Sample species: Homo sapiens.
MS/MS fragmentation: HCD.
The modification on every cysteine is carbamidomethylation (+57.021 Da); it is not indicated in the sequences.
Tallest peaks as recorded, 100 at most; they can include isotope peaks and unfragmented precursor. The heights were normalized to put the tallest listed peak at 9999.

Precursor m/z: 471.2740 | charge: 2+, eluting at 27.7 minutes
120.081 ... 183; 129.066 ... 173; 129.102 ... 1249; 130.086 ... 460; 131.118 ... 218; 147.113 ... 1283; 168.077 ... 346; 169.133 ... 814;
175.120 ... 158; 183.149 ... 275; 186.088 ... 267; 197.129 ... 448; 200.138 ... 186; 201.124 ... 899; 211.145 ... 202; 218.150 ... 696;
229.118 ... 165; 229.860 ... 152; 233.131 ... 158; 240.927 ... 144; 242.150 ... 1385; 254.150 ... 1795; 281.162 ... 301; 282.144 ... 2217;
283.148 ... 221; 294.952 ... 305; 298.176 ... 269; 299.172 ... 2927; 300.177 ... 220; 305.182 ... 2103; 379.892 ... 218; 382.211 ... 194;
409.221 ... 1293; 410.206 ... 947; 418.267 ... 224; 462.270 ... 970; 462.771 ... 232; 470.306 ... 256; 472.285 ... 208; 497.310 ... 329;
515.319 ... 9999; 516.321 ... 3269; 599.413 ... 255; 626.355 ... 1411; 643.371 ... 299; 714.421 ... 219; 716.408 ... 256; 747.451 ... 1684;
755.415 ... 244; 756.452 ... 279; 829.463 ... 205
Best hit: QGLQPLSAK (firm, 99%)
PTMs: none | Theoretical neutral mass: 940.5342 Da | Precursor error: -0.8 ppm | Matched intensity: 79% | Source protein: Protocadherin-12 (PCDH12, Q9NPG4) | Protein positions: 435-443 | Neutral mass: 940.533 Da
Assigned peaks:
147.113: y1
218.150: y2
305.182: y3
418.267: y4
515.319: y5
186.088: b2
299.172: b3
129.102: y1-18
130.086: y1-17
200.138: y2-18
201.124: y2-17
497.310: y5-18
626.355: y6-17
168.077: b2-18
281.162: b3-18
282.144: b3-17
409.221: b4-18
410.206: b4-17
462.270: precursor-18^2+
183.149: internal-PL-28
211.145: internal-PL
242.150: internal-LQ
298.176: internal-PLS
283.148: b3-17 iso1
300.177: b3 iso1
462.771: precursor-18^2+ iso1
516.321: y5 iso1